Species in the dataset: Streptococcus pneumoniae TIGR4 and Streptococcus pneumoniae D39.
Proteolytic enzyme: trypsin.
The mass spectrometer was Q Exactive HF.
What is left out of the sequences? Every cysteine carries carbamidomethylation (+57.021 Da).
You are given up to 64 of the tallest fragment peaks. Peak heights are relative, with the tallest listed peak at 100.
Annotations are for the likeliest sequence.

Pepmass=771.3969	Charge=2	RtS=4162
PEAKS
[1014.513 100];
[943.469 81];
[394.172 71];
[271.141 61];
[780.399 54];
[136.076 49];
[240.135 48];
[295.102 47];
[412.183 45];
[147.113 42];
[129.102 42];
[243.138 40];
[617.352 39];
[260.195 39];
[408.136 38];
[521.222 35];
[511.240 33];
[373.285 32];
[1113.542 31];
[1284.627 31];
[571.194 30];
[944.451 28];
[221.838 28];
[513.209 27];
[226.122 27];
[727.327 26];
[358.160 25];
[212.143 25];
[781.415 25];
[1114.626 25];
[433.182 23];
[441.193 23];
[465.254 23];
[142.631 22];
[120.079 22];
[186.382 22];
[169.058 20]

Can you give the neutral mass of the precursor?
The expression (m/z − 1.00728) × 2 evaluates to 1540.779 Da.

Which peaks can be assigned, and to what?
{"129.102": "y1-H2O", "136.076": "immonium Y", "147.113": "y1", "240.135": "b3-H2O", "260.195": "y2", "271.141": "int. VGN", "358.160": "int. DEL", "373.285": "y3", "408.136": "int. YDE", "412.183": "b5-NH3", "521.222": "int. YDEL", "617.352": "y5", "780.399": "y6", "943.469": "y7", "1014.513": "y8", "1284.627": "y11"}

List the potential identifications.
GTVGNVAYYDELIK
Est. probability: 99%